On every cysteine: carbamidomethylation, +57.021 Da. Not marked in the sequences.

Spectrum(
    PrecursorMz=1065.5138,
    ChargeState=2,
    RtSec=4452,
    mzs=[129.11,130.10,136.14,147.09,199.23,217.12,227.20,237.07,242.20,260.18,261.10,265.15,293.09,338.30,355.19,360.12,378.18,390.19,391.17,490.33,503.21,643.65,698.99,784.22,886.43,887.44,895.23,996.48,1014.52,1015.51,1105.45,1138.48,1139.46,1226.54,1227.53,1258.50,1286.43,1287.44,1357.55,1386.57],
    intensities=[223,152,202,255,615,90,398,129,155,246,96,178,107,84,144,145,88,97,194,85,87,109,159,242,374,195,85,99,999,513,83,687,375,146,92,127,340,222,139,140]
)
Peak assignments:
y1-H2O+	129.11
imm. Y	136.14
y1+	147.09
a2+	199.23
b2+	227.20
y2-H2O+	242.20
y2+	260.18
b3-NH3+	338.30
b3+	355.19
y3+	391.17
y4+	490.33
b7-H2O+	886.43
b9+	1138.48
b9+ 13C	1139.46
y10+	1226.54
y10+ 13C	1227.53
y11+	1386.57
Best match: LLQPEYCPDPLYEVMLK with a sodium ion in place of a proton (+21.982 Da) (unlocalised) (fairly high)
Source protein: Hepatocyte growth factor receptor (MET, P08581)
Residues: 1302-1318
Taxon: Homo sapiens

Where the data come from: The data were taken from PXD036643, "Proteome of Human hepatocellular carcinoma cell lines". The biological material was derived from Homo sapiens. Conditions of this sample: run type: fraction series; strain: HCCLM3; material: cultured cells; health: hepatocellular carcinoma; medium: DMEM with 10% fetal bovine serum; extract: whole-cell lysate tryptic peptides, high-pH reversed-phase fractionated; fraction: 5. Enzymatic digestion was performed using trypsin. Note that the data were acquired on Q Exactive HF with HCD fragmentation. Fragment masses are of low resolution, good to about 0.5 m/z.